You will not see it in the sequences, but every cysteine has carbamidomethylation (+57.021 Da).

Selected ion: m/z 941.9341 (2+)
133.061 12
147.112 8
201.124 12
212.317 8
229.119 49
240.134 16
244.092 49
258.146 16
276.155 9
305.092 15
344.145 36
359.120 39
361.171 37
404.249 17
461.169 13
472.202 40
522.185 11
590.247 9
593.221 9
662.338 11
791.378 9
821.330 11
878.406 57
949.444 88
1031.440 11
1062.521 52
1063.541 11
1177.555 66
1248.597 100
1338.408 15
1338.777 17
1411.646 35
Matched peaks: 147.112 y1 +K | 276.155 y2 +E | 404.249 y3 +K | 662.338 y5 +EE | 791.378 y6 +E | 878.406 y7 +S | 949.444 y8 +A | 1062.521 y9 +L | 1177.555 y10 +D | 1248.597 y11 +A | 1411.646 y12 +Y | 229.119 b2 +LD | 344.145 b3 +D | 472.202 b4 +Q | 821.330 b7 +YAD | 258.146 y2-H2O | 201.124 a2 | 244.092 internal DQ | 359.120 internal DDQ | 522.185 internal DDQY
Peptide matches: {"LDDQYADLASEEEKEK": "99%"}
Formula: C79H123N19O34
Theoretical neutral mass: 1881.8480 Da
Mass error: +3.0 ppm
Matched intensity: 81%
Cleavages seen: 13 of 15
Source protein: Heat shock protein Hsp88 (SMACR_01721, A0A8S8ZYJ1)
Residues: 589-604
Species: Sordaria macrospora

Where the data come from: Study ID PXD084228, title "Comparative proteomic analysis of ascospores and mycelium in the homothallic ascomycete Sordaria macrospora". The sample was prepared from Sordaria macrospora. The study compares the proteomes of wild-type Sordaria macrospora sexual spores (ascospores) and vegetative mycelium to understand spore stress resistance. Three biological replicates per stage were analysed by label-free quantitative LC-MS after gel fractionation of each sample. Experimental condition: genotype: wild type; medium: SWG medium. Protein cleavage by trypsin. Spectra were acquired by HCD fragmentation; the instrument was Q Exactive HF.